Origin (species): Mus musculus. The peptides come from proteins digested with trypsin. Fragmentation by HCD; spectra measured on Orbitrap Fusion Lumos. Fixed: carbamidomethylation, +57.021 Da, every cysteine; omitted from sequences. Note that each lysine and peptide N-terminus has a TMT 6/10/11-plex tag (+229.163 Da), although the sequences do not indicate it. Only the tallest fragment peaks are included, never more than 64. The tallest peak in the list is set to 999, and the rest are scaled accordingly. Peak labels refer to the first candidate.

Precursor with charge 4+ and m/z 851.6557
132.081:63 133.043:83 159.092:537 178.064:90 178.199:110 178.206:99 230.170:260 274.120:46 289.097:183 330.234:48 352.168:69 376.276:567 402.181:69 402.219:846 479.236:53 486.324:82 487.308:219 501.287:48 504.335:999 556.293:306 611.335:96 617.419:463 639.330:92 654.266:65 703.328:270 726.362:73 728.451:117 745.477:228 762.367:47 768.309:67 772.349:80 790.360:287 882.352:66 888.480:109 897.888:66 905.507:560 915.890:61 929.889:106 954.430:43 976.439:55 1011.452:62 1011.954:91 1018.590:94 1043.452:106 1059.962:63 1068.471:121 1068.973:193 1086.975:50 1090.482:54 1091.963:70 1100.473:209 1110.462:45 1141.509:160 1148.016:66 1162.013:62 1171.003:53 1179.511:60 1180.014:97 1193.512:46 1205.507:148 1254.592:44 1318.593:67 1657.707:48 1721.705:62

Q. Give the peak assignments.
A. 376.276 y1 +K; 504.335 y2 +Q; 617.419 y3 +I; 745.477 y4 +Q; 905.507 y5 +C; 1018.590 y6 +I; 402.219 b2 +GD; 556.293 b4 +PG; 703.328 b5 +M[Oxidation]; 790.360 b6 +S; 976.439 b7 +W; 1090.482 b8 +N; 1205.507 b9 +D; 1318.593 b10 +I; 1721.705 b13 +NCE; 929.889 b14^2 +H; 1043.452 b16^2 +LN; 1100.473 b17^2 +N; 1193.512 b18^2 +W; 486.324 y2-H2O; 487.308 y2-NH3; 728.451 y4-NH3; 888.480 y5-NH3; 501.287 y6-NH3^2; 639.330 b5-CH4SO; 726.362 b6-CH4SO; 772.349 b6-H2O; 1141.509 b9-CH4SO; 1254.592 b10-CH4SO; 1657.707 b13-CH4SO; 1091.963 b17-NH3^2; 762.367 a6; 274.120 int SW; 289.097 int CQ; 402.181 int ICQ; 479.236 int HLNN; 133.043 immonium C(cam); 159.092 immonium W; 230.170 tag ion

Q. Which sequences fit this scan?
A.
1) GDPGM[Oxidation]SWNDINCEHLNNWICQIQK, 99%

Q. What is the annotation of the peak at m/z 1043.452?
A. The m/z 1043.452 peak is b16^2, meaning the first 16 residues (GDPGMSWNDINCEHLN), charge 2+.

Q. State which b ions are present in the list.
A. b2, b4, b5, b6, b7, b8, b9, b10, b13, b14, b16, b17 and b18.

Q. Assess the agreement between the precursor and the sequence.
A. The error is -0.4 ppm relative to the theoretical m/z of 851.6560.